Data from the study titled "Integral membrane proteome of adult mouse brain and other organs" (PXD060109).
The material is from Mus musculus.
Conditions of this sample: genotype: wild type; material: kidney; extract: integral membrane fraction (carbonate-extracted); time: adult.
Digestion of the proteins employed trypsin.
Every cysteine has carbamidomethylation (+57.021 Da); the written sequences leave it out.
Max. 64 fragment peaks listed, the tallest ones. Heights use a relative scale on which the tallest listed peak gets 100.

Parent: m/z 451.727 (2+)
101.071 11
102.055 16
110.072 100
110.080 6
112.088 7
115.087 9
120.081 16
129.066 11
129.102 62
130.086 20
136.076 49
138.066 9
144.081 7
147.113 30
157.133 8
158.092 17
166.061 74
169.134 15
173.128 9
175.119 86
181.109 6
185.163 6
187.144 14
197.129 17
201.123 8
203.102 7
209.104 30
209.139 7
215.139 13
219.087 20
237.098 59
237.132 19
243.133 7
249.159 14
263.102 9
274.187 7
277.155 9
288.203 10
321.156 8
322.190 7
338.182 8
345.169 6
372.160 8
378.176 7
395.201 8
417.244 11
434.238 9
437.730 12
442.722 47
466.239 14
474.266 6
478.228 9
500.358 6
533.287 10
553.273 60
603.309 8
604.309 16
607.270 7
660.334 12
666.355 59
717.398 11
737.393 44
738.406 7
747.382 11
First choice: (+27.99)-HALSAGYR
ID confidence: strong
Modified residues: formylation on the N-terminus
Formula: C39H59N13O12
Calculated monoisotopic mass: 901.4406 Da
Cleavages seen: 7 of 7
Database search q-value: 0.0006
Peak labels: 101.071 int. AG-CO, 110.072 H immonium, 112.088 R-NH3 immonium, 129.066 int. AG, 136.076 Y immonium, 138.066 a1+, 158.092 y1-NH3+, 166.061 b1+, 173.128 int. LS-CO, 175.119 y1+, 201.123 int. LS, 209.104 a2+, 219.087 b2-H2O+, 237.098 b2+, 321.156 y2-NH3+, 322.190 a3+, 338.182 y2+, 378.176 y3-NH3+, 395.201 y3+, 442.722 p-H2O++, 466.239 y4+, 553.273 y5+, 666.355 y6+, 737.393 y7+